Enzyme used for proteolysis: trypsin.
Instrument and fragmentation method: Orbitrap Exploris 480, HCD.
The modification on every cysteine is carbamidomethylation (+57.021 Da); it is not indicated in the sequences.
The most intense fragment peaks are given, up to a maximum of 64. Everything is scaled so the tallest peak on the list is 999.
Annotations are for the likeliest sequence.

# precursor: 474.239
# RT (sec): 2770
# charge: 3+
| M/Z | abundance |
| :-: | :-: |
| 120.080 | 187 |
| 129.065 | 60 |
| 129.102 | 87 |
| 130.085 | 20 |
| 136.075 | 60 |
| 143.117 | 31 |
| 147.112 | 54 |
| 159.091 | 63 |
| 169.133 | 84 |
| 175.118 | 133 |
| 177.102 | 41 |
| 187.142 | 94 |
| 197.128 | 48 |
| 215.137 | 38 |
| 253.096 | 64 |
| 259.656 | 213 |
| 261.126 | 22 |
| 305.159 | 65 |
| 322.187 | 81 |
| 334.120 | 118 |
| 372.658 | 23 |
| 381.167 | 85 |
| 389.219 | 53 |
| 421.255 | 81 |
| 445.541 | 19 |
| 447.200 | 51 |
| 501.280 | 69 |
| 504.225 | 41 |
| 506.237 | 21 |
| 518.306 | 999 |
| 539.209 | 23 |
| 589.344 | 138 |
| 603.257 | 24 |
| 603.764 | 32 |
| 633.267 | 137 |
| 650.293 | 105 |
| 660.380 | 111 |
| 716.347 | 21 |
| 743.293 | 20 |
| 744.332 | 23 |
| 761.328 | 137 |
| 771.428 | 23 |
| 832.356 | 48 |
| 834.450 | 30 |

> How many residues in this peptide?
12 amino acid residues.

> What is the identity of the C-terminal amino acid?
R, arginine.

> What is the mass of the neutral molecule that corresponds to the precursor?
1419.695 Da. Working: subtract the proton mass 1.00728 from the m/z, then multiply by 3.

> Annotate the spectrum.
y1 at 175.118 | y2 at 322.187 | y3 at 421.255 | y4 at 518.306 | y4++ at 259.656 | y5 at 589.344 | y6 at 660.380 | b2 at 334.120 | b3 at 447.200 | b4 at 504.225 | b5 at 633.267 | b6 at 761.328 | b7 at 832.356 | y2-NH3 at 305.159 | y4-NH3 at 501.280 | PV-CO internal at 169.133 | PV internal at 197.128 | M(+15.99)L internal at 261.126 | imm F at 120.080 | imm W at 159.091

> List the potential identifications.
WM(+15.99)LGEQAAPVFR
Reliability: 0.98

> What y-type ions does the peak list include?
y1, y2, y3, y4, y5 and y6.

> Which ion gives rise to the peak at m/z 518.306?
That's y4 at m/z 518.306, in other words the last 4 residues (PVFR), charge 1+.